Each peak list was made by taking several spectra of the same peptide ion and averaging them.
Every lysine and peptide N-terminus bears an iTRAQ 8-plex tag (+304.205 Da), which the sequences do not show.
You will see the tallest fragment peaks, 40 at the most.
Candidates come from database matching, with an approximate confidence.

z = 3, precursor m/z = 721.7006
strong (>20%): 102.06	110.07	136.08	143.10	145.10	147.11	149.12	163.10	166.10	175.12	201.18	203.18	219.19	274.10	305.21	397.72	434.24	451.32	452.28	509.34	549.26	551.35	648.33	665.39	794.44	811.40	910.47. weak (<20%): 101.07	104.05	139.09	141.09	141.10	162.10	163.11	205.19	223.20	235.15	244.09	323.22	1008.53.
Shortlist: {"FVNEVDSSAVYVN(+0.98)ASTR": 0.99}
Calculated mass: 2162.0798 Da; Intensity explained: 50%; Cleavages seen: 11 of 16; Species: Escherichia coli; Residues whose order the peaks leave open: V5-D6, S7-A9, A14-T16
Fragment annotation: immonium E = 102.06; immonium Y = 136.08; y1+ = 175.12; internal NE = 244.09; internal N(+0.98)AS = 274.10; whole tag = 305.21; y4+ = 434.24; b1+ = 452.28; y5+ = 549.26; b2+ = 551.35; y6+ = 648.33; b3+ = 665.39; b4+ = 794.44; y7+ = 811.40; y8+ = 910.47; b6+ = 1008.53

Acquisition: Derived from Escherichia coli. The spectra were recorded with HCD fragmentation.